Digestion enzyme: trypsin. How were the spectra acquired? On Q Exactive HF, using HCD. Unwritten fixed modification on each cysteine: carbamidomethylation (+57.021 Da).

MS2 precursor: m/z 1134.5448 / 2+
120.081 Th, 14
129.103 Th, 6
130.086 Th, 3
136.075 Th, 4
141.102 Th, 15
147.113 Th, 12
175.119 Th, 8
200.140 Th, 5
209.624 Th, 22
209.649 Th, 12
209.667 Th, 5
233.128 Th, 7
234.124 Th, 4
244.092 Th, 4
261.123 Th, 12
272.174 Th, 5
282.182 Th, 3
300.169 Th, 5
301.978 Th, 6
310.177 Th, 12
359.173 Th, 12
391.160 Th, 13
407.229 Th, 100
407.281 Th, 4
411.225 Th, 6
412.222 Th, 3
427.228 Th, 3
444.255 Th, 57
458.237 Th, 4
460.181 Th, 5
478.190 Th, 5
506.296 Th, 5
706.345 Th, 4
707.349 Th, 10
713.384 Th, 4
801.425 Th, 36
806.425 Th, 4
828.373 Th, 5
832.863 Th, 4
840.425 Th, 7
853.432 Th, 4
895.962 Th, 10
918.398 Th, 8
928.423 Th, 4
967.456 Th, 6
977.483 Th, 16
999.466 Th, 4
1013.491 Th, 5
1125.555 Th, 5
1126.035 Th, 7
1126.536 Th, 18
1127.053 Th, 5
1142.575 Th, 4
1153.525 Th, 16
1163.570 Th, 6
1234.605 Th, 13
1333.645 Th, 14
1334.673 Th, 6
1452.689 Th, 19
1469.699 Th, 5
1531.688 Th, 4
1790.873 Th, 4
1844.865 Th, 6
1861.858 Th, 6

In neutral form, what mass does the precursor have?
Mass (neutral) 2267.075 Da, computed as (m/z − 1.00728) × 2.

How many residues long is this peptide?
Residue count: 19.

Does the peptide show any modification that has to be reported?
The answer is no.

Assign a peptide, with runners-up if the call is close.
1. QDFSPFNVVAWHGNYVPYK - 0.99

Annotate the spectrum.
Imm-F 120.08
y1-H2O 129.10
y1-NH3 130.09
Imm-Y 136.08
y1 147.11
int(PY-CO) 233.13
b2 244.09
int(PY) 261.12
y2 310.18
int(PFN) 359.17
b3 391.16
y3 407.23
int(PFNV) 458.24
b4-H2O 460.18
b4 478.19
y4 506.30
y7 840.43
y15(2+) 895.96
b8-NH3 918.40
y8 977.48
prec-H2O(2+) 1125.56
prec-NH3(2+) 1126.04
y9 1163.57
y10 1234.61
y11 1333.65
y15 1790.87
b16-NH3 1844.87
b16 1861.86